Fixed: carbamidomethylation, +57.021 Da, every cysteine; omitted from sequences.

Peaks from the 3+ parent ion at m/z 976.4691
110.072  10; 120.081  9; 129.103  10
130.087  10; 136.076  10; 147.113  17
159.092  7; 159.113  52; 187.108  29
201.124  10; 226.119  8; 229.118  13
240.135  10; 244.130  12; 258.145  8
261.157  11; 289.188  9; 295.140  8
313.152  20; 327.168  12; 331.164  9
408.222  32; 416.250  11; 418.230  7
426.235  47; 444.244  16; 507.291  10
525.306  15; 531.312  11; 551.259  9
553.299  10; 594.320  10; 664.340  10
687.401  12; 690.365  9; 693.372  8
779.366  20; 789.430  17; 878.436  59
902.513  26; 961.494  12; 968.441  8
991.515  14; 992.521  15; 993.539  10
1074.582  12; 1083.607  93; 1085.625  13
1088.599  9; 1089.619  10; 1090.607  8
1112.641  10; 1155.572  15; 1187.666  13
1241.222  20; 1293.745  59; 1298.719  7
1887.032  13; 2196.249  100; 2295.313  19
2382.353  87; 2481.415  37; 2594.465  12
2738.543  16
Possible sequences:
1. EVLPDPQTLPSGTCNYYIGEWFVNK | strong, 90%
Modifications: only the fixed ones | Calculated mass: 2926.3847 Da | Precursor mass error: +0.2 ppm | Explained intensity: 13% | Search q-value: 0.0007 | From protein: Right handed beta helix domain-containing protein (Tb04.2L9.1180, Q581R3) | Location: 13-37 | Precursor neutral mass: 2926.385 Da | Stretches of unproven order: E1-V2, L3-Y16, I18-E20, F22-V23
Annotated peaks: 120.08 [imm F], 129.10 [y1-H2O], 130.09 [y1-NH3], 136.08 [imm Y], 147.11 [y1], 159.09 [imm W], 201.12 [a2], 229.12 [b2], 244.13 [y2-NH3], 261.16 [y2], 507.29 [y4], 693.37 [y5], 992.52 [y8], 1155.57 [y9]

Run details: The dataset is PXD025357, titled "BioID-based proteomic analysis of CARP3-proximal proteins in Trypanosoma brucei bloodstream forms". Sample organism: Trypanosoma brucei. Proteins were proteolysed with trypsin. Source instrument: Q Exactive. Fragment m/z values are singly charged equivalents where a charge could be assigned, and as recorded otherwise.